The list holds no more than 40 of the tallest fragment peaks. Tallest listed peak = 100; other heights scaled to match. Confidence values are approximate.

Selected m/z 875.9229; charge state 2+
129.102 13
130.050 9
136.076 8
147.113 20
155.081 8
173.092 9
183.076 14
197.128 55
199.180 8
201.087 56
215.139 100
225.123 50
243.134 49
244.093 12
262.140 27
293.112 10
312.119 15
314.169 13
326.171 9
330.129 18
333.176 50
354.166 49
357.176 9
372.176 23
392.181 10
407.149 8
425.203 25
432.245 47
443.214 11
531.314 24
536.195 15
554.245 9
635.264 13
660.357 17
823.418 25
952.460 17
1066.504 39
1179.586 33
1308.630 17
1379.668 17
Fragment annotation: 215.139 (a2); 201.087 (internal EA); 333.176 (y3); 225.123 (b2-H2O); 354.166 (b3-H2O); 243.134 (b2); 432.245 (y4); 1066.504 (y9); 1179.586 (y10); 262.140 (y2); 823.418 (y7); 425.203 (b4-H2O); 531.314 (y5); 372.176 (b3); 147.113 (y1); 330.129 (internal EAE); 1379.668 (y12); 660.357 (y6); 952.460 (y8); 1308.630 (y11); 312.119 (internal EAE-H2O); 536.195 (internal NEYE); 183.076 (internal EA-H2O); 129.102 (y1-H2O); 314.169 (internal LEA); 244.093 (internal NE); 443.214 (b4); 392.181 (internal YEV); 293.112 (internal EY); 554.245 (b5-H2O); 357.176 (internal ELN); 173.092 (internal EA-CO); 136.076 (immonium Y)
Call: ELEAELNEYEVVADK (prob. 99%)
Chemical formula: C76H119N17O30
Matched intensity: 89%
Cleavages seen: 13 of 14
Precursor neutral mass: 1749.831 Da
Order not fixed by the main ion series: E1-L2

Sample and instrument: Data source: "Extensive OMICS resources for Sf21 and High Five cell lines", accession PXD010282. The study's record names Spodoptera frugiperda and Trichoplusia ni. Experimental condition: strain: Sf21; material: cells; extract: tryptic peptides, high pH reversed-phase prefractionated; method: MaxQuant Andromeda peak list, HCD FTMS. The proteins had been digested by trypsin. Multiply charged fragments may be listed at their singly charged m/z, since the data were charge-deconvoluted.